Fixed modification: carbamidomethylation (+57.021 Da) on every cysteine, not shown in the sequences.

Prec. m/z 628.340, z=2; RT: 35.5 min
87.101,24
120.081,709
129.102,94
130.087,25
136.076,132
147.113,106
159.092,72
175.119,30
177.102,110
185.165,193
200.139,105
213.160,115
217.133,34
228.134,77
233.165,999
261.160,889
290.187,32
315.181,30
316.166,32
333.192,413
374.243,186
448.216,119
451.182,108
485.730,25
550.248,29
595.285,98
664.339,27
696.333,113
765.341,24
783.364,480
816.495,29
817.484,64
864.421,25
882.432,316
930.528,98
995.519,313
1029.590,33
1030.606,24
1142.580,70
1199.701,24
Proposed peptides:
- LFLVSTFDWK [secure]
Modified residues: none; Monoisotopic mass: 1254.6649 Da; Bonds covered: 9 of 9; Source protein: Nucleolar protein 6 (NOL6, Q9H6R4); Order taken from the database: none
Peaks accounted for:
a2	233.165
b2	261.160
imm F	120.081
y6	783.364
y2	333.192
y7	882.432
y8	995.519
internal LV-28	185.165
b3	374.243
y3	448.216
internal LV	213.160
y5	696.333
internal STFD	451.182
y1	147.113
y4	595.285
y1-18	129.102
imm W	159.092
y9	1142.580
y2-17	316.166
y2-18	315.181
y7-18	864.421
y1-17	130.087

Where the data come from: This sample is of Homo sapiens origin. Conditions of this sample: run type: fraction series; strain: MHCC97H; material: cells; health: hepatocellular carcinoma; method: Q Exactive, data-dependent LC-MS/MS; fraction: fraction 21. Fragmentation: HCD.